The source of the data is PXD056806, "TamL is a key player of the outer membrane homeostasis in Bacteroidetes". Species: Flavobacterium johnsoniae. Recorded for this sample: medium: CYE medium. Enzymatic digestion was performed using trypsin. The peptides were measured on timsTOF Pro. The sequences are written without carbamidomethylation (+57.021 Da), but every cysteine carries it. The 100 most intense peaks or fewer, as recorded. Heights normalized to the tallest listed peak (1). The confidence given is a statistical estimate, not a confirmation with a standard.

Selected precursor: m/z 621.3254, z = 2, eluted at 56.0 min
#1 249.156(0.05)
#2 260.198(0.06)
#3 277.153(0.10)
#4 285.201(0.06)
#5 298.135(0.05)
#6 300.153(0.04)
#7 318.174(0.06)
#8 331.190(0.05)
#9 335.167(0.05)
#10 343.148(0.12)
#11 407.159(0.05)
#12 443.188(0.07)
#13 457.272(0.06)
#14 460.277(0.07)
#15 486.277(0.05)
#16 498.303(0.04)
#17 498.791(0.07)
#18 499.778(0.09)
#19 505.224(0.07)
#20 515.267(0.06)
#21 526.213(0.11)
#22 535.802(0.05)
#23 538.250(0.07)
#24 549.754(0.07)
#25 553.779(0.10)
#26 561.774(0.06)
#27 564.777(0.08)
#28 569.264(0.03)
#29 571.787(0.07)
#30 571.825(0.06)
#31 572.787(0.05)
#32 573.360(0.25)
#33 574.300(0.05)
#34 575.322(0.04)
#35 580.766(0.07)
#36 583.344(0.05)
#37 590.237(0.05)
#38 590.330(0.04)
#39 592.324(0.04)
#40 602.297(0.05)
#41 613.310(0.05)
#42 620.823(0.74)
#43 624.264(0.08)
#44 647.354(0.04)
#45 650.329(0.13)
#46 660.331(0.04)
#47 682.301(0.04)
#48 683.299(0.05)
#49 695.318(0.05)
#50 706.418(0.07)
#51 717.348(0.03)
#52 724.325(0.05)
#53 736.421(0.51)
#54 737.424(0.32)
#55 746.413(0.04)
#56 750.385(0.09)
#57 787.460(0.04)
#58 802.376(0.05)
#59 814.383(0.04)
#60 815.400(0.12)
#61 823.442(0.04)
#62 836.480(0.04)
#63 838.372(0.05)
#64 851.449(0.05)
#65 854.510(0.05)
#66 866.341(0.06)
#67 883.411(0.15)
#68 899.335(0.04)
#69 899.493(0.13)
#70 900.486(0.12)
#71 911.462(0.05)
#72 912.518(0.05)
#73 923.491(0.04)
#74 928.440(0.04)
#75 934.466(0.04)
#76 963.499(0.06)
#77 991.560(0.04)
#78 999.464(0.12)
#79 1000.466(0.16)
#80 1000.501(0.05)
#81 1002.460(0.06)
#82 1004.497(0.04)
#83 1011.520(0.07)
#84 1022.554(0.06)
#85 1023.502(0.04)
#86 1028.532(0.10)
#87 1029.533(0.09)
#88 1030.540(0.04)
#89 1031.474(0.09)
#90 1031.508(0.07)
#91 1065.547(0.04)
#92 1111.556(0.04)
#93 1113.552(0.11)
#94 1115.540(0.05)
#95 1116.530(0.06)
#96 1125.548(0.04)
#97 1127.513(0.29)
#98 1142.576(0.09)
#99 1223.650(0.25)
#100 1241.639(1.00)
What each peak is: 260.20 y2, 460.28 y4, 573.36 y5, 736.42 y6, 899.49 y7, 1028.53 y8, 1142.58 y9, 571.79 y9^2, 1011.52 y8-17, 1125.55 y9-17, 1241.64 precursor, 737.42 y6 iso1, 1029.53 y8 iso1, 1030.54 y8 iso2
Proposed peptides: {"VNEYYIEALK": "confident, 99%"}
Mods: none
Molecular formula: C58H88N12O18
Monoisotopic mass: 1240.6340 Da
Precursor mass error: +1.8 ppm
Matched intensity: 30%
Cleavages seen: 7 of 9
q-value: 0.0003
Protein match: Superoxide dismutase (SAMN05444388_105342, A0A1M5PEC3)
Residues: 246-255